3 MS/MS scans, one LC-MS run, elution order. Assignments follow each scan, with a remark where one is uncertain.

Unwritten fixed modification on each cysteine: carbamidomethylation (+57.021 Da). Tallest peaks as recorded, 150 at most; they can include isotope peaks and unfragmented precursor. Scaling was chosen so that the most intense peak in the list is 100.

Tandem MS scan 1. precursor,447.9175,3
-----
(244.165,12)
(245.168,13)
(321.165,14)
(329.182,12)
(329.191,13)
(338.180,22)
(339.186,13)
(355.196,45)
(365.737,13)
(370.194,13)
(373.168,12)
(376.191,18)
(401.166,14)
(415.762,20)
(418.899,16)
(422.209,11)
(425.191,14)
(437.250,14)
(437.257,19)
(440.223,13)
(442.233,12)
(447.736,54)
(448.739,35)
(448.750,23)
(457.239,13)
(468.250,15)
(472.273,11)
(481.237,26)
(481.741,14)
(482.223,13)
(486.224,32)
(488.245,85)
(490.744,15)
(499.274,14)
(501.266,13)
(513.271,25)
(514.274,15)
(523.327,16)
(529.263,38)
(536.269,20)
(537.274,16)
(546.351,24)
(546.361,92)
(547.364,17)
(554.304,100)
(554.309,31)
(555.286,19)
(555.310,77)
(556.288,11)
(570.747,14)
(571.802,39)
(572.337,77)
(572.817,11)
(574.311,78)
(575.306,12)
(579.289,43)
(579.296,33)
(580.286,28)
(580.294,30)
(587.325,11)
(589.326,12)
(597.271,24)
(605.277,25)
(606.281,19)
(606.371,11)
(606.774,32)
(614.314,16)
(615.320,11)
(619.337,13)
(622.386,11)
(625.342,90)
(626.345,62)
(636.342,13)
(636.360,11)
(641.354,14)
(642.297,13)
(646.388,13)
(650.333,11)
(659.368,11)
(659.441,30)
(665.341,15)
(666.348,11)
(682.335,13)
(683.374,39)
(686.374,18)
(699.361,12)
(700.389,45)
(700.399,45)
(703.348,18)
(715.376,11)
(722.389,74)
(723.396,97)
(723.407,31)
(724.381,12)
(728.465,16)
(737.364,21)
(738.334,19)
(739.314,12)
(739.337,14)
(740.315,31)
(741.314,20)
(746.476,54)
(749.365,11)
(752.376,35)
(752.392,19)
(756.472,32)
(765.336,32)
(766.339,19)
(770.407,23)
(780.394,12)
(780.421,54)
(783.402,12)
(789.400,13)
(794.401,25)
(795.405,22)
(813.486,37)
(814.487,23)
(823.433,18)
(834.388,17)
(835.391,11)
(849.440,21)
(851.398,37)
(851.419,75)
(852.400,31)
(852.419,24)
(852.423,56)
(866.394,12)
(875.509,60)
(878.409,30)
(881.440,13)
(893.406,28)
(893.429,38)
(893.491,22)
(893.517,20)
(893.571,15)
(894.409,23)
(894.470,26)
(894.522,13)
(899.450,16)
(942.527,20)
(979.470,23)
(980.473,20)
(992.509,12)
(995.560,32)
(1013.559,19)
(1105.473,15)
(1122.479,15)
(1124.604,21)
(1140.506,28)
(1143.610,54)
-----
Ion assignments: 572.337 y(5), 700.399 y(6), 355.196 y(3)-H2O, 683.374 y(6)-NH3, 571.802 y(10)²⁺, 529.263 b(5), 813.486 y(7), 995.560 y(9)-H2O, 770.407 b(7), 814.487 y(7) iso1, 1124.604 y(10)-H2O, 942.527 y(8), 752.392 b(7)-H2O, 1013.559 y(9), 823.433 b(8)-H2O, 501.266 a(5), 589.326 b(11)-H2O²⁺, 244.165 y(2), 329.182 b(3)
Call: AKEAELQAKQ[Deamidated]PK - low

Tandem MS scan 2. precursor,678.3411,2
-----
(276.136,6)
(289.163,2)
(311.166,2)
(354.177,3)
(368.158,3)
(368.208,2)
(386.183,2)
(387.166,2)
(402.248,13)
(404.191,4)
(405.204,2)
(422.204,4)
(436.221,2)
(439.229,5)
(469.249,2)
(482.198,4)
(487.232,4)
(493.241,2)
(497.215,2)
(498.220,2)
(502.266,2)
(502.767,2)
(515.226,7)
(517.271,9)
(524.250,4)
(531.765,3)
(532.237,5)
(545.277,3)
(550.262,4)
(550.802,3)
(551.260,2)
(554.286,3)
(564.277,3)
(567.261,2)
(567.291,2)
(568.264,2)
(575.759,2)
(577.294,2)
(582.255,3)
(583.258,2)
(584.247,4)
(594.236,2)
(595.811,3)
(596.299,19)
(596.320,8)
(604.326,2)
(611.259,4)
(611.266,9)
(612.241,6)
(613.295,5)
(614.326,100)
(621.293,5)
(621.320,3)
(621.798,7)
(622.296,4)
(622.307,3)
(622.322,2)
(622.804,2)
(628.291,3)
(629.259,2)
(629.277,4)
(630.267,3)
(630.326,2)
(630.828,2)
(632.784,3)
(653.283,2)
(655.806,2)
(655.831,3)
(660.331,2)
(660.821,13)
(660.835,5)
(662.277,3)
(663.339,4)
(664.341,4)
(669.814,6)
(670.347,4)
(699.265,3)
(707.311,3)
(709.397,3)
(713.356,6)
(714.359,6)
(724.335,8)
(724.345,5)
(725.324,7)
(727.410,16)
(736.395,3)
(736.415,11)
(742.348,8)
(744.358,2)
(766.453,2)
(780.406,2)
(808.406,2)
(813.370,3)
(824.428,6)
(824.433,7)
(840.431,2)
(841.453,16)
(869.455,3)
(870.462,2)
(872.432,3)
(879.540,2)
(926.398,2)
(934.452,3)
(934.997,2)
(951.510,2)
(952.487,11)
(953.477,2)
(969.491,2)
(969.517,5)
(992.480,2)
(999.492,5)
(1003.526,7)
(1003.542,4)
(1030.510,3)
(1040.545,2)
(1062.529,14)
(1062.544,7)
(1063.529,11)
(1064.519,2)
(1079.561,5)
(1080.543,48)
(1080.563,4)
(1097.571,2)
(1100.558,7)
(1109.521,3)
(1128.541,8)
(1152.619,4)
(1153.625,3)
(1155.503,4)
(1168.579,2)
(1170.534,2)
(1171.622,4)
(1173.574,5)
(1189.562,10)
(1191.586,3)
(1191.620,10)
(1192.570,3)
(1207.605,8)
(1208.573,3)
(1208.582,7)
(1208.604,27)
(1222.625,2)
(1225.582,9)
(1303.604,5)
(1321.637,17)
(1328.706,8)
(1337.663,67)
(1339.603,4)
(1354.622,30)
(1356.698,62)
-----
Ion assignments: 614.326 y(5), 1080.543 y(9), 1208.604 y(10), 596.299 y(10)-NH3²⁺, 841.453 y(7), 727.410 y(6), 1062.529 y(9)-H2O, 402.248 y(3), 952.487 y(8), 1063.529 y(9)-H2O iso1, 517.271 y(4), 596.320 y(5)-H2O, 742.348 b(6), 725.324 b(6)-NH3, 515.226 b(4), 276.136 b(2), 612.241 b(5)-NH3, 714.359 a(6), 824.428 y(7)-NH3, 724.345 b(6)-H2O, 487.232 a(4), 482.198 internal QQQ[Ammonia-loss]N, 404.191 b(3), 611.259 b(5)-H2O, 531.765 y(9)-H2O²⁺, 368.158 internal QQQ[Ammonia-loss], 709.397 y(6)-H2O, 1191.586 y(10)-NH3, 436.221 internal Q[Ammonia-loss]NIP, 497.215 b(4)-H2O, 386.183 b(3)-H2O, 289.163 y(2), 387.166 b(3)-NH3
Call: FQQQ[Ammonia-loss]NIPDLNR - low; alternatively FQQ[Ammonia-loss]QNIPDLNR - very low
The site of the modification is ambiguous.

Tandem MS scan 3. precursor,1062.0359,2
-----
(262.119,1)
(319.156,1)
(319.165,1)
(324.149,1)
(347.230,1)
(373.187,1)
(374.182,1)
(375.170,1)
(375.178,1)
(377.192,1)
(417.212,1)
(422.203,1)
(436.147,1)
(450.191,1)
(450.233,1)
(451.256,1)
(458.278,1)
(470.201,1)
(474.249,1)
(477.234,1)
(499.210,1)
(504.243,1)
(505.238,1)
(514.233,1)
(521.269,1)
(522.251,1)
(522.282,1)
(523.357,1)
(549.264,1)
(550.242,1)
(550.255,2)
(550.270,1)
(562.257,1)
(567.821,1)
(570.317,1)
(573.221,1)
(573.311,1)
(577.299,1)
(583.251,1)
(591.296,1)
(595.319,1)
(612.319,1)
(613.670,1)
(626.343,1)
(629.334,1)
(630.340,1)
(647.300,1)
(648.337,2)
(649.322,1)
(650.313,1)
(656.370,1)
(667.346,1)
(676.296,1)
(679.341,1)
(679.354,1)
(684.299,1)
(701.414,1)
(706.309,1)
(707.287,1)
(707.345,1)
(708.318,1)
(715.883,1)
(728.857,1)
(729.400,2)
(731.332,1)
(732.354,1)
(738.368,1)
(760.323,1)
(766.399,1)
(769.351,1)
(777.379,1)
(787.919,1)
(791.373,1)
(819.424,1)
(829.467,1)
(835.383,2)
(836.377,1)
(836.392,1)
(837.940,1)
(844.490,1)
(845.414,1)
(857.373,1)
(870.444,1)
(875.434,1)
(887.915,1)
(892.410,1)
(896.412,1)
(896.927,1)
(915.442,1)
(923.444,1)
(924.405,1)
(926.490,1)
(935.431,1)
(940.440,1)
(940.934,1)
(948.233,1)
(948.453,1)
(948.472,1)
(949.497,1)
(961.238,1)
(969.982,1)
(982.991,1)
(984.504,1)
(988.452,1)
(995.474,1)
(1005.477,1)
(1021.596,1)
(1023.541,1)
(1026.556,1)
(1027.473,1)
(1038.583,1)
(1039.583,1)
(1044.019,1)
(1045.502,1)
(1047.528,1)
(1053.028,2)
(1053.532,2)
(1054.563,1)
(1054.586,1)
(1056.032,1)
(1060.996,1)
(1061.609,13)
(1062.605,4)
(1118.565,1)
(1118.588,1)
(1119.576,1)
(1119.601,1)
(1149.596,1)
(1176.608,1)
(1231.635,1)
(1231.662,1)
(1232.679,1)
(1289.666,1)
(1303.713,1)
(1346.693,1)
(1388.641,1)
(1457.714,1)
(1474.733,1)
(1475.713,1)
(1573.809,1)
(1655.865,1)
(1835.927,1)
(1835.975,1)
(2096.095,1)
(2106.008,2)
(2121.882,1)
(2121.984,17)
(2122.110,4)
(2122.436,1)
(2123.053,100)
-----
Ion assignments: 835.383 y(8), 648.337 b(6), 1053.028 precursor-NH3²⁺, 1053.532 precursor-NH3²⁺ iso1, 1474.733 y(14), 1655.865 y(16)-NH3, 450.191 b(4), 1346.693 y(13), 1119.576 y(11) iso1, 1573.809 y(15), 948.472 y(9), 836.392 y(8) iso1, 1835.927 y(17), 477.234 y(5), 1231.662 y(12), 319.165 y(3), 1118.565 y(11), 522.282 y(10)-H2O²⁺, 707.287 y(7), 728.857 y(14)-H2O²⁺, 422.203 a(4), 549.264 b(5), 1457.714 y(14)-NH3, 550.270 b(5) iso1
Call: GTQYVVQDLGIIKDDASN[Deamidated]GK picked at isotope +1 - low

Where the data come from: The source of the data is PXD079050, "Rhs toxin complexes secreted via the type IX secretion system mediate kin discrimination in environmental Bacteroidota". Taxon: Chryseobacterium nematophagum. Recorded for this sample: material: culture supernatant (secreted proteins); genotype: wild type; time: overnight culture; extract: TCA precipitation. For digestion, trypsin was used. Data were collected on timsTOF HT.